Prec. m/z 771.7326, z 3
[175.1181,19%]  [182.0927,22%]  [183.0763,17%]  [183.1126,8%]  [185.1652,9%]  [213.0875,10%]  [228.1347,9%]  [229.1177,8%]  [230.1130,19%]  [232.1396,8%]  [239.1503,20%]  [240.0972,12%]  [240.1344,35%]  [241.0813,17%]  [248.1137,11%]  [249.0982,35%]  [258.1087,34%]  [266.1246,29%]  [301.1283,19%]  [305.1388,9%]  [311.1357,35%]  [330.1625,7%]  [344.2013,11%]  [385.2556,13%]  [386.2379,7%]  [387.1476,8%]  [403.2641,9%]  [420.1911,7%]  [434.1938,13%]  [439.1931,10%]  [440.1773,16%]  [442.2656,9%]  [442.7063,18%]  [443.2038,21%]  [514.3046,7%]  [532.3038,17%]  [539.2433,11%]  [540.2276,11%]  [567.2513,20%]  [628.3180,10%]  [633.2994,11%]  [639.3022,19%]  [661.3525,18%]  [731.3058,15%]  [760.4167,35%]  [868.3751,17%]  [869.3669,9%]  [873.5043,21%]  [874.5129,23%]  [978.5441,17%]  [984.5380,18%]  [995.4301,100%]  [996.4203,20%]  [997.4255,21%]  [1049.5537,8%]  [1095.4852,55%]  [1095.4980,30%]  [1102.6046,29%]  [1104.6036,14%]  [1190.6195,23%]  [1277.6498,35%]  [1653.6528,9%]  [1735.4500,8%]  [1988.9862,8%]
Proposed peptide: QAQEQYHQVVTQLVEEQKK, 0.90
Mods: none; Chemical formula: C100H161N29O34; Mass error: -0.0 ppm; Matched intensity: 62%; Backbone bonds with an ion: 7 of 18; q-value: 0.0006; Protein: Polyhydroxyalkanoic acid inclusion protein PhaP (phaP, A0A0B6AN77); Position in protein: 118-136; Stretches of unproven order: Q1-H7, Q8-V10, T11-Q12, Q17-K19
Peak annotations:
[175.1181,19%][?]  [182.0927,22%][b2-18]  [183.0763,17%][b2-17]  [183.1126,8%][?]  [185.1652,9%][?]  [213.0875,10%][?]  [228.1347,9%][QV internal]  [229.1177,8%][VE internal]  [230.1130,19%][TQ internal]  [232.1396,8%][?]  [239.1503,20%][?]  [240.0972,12%][QE-18 internal]  [240.1344,35%][?]  [241.0813,17%][?]  [248.1137,11%][?]  [249.0982,35%][?]  [258.1087,34%][QE internal]  [266.1246,29%][HQ internal]  [301.1283,19%][YH internal]  [305.1388,9%][?]  [311.1357,35%][b3-17]  [330.1625,7%][?]  [344.2013,11%][?]  [385.2556,13%][y3-18]  [386.2379,7%][y3-17]  [387.1476,8%][EEQ internal]  [403.2641,9%][y3]  [420.1911,7%][?]  [434.1938,13%][b7-18^2+]  [439.1931,10%][b4-18]  [440.1773,16%][b4-17]  [442.2656,9%][VTQL internal]  [442.7063,18%][?]  [443.2038,21%][b7^2+]  [514.3046,7%][y4-18]  [532.3038,17%][y4]  [539.2433,11%][?]  [540.2276,11%][?]  [567.2513,20%][b5-18]  [628.3180,10%][?]  [633.2994,11%][?]  [639.3022,19%][?]  [661.3525,18%][y5]  [731.3058,15%][b6-17]  [760.4167,35%][y6]  [868.3751,17%][b7-17]  [869.3669,9%][?]  [873.5043,21%][y7]  [874.5129,23%][y7 iso1]  [978.5441,17%][?]  [984.5380,18%][y8-17]  [995.4301,100%][b8-18]  [996.4203,20%][b8-17]  [997.4255,21%][b8-17 iso1]  [1049.5537,8%][?]  [1095.4852,55%][b9-17]  [1095.4980,30%][?]  [1102.6046,29%][y9]  [1104.6036,14%][?]  [1190.6195,23%][?]  [1277.6498,35%][?]  [1653.6528,9%][?]  [1735.4500,8%][?]  [1988.9862,8%][?]

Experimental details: The biological material was derived from Priestia megaterium NBRC 15308 = ATCC 14581. Conditions of this sample: strain: NBRC 15308 (ATCC 14581). Protease for the digest: trypsin. Tandem mass spectra were obtained on Q Exactive.